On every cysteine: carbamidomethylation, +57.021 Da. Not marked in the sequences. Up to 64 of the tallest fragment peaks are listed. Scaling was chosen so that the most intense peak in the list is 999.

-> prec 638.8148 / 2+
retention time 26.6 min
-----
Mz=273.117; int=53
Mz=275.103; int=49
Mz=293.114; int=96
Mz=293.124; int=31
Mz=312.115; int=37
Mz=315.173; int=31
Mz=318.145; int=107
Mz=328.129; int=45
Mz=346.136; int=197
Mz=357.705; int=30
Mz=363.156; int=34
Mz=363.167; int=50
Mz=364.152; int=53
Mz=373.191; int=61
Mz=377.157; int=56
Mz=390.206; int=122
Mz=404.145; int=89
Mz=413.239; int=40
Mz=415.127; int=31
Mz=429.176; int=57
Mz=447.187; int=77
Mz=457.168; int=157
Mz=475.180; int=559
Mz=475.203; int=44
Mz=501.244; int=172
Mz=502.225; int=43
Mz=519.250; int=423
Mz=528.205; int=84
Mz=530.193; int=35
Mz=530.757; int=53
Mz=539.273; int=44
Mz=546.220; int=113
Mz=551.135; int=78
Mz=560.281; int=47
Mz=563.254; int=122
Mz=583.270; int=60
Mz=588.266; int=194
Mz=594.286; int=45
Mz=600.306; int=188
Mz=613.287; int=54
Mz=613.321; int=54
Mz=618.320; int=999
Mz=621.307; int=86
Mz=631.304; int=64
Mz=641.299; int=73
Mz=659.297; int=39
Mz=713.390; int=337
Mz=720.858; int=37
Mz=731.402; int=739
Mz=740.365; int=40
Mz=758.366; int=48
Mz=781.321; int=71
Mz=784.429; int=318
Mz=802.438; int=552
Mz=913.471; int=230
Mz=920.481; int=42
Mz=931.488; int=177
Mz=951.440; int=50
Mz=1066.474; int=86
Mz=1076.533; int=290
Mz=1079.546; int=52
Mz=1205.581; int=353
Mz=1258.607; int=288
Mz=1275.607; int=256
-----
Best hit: AQ[-17.0265]YEALVETNR 0.70; alternatively something unlisted 0.30
Fragment matches: 275.10: internal Q[-17.0265]Y; 293.11: internal YE; 318.15: a3; 328.13: b3-H2O; 346.14: b3; 364.15: internal YEA; 390.21: y3; 404.15: internal Q[-17.0265]YE; 413.24: internal EALV; 447.19: a4; 457.17: b4-H2O; 475.18: b4; 501.24: y4-H2O; 502.23: y4-NH3; 519.25: y4; 528.21: b5-H2O; 539.27: y9-NH3++; 546.22: b5; 594.29: y10-H2O++; 600.31: y5-H2O; 618.32: y5; 631.30: a6; 641.30: b6-H2O; 659.30: b6; 713.39: y6-H2O; 731.40: y6; 740.37: b7-H2O; 758.37: b7; 784.43: y7-H2O; 802.44: y7; 913.47: y8-H2O; 931.49: y8; 1076.53: y9-H2O; 1205.58: y10

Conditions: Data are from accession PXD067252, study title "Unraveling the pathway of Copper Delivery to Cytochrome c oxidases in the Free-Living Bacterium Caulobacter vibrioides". Organism of origin: Caulobacter vibrioides NA1000. Experimental condition: strain: NA1000; material: whole cells. The peptides come from proteins digested with trypsin. Recorded on timsTOF Pro.